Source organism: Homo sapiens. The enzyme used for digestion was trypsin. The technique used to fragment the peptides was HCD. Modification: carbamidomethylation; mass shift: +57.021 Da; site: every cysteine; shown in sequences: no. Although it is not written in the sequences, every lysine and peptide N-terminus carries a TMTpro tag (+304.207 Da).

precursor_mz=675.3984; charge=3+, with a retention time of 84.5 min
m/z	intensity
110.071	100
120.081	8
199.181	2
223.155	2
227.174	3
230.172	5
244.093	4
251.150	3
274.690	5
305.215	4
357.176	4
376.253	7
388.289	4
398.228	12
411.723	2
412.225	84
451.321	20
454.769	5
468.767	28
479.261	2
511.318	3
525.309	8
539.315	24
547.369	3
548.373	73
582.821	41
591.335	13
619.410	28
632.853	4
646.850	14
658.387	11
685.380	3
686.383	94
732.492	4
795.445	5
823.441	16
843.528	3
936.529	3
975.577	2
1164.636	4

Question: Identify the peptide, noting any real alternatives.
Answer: AYFHLLN[Deamidated]QIAPK [confident]

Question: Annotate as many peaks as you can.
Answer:
mz,ion
110.071,immonium H
686.383,b3
412.225,b4^2
548.373,y2
582.821,b7^2
468.767,b5^2
619.410,y3
539.315,b2
451.321,y1
823.441,b4
646.850,b8^2
658.387,a3
120.081,immonium F
525.309,b6^2
376.253,b1
795.445,a4
274.690,y2^2
732.492,y4
357.176,LN[Deamidated]Q internal
305.215,whole tag
1164.636,b7
244.093,N[Deamidated]Q internal
936.529,b5
843.528,y5-NH3
251.150,HL internal
511.318,a2
227.174,LL internal
479.261,HLLN[Deamidated] internal
975.577,y6
199.181,LL-CO internal
223.155,HL-CO internal

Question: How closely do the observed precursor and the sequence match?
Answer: We calculate m/z 675.3990, so the error is -0.9 ppm.

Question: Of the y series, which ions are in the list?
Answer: y1, y2, y3, y4 and y6.

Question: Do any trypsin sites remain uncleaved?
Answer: No.